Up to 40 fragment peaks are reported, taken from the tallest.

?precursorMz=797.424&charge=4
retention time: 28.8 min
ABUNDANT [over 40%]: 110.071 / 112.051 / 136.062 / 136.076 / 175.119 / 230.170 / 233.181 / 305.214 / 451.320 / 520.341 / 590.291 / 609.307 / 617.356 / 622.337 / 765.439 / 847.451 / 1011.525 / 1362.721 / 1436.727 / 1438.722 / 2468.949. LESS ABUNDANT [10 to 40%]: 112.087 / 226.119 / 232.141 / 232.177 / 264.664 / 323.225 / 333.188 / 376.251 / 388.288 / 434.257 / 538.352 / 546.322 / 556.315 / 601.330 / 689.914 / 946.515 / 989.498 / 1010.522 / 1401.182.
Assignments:
tag ion	305.214
y1	175.119
y5	590.291
b3	622.337
b5	847.451
y10	1362.721
int(PAG)	226.119
imm. R-NH3	112.087
b1	434.257
y3	333.188
b7++	689.914
b6	946.515
Potential peptides:
  [+304.2071]-ETSPQVK[+304.2071]GEEMPAGK[+304.2071]DQEASR (0.90)
Calculated mass: 3185.6808 Da
Backbone bonds with an ion: 9 of 20
Organism: Homo sapiens
Precursor neutral mass: 3185.667 Da
Stretches of unproven order: T2-S3, P4-Q5, G8-M11, P12-D16, Q17-E18, A19-S20

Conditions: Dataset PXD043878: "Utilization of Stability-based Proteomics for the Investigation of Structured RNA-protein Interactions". Biological source: Homo sapiens. Recorded for this sample: strain: LNCaP; material: nuclear lysate. The digesting enzyme was trypsin. Instrument = Orbitrap Exploris 480; fragmentation = HCD.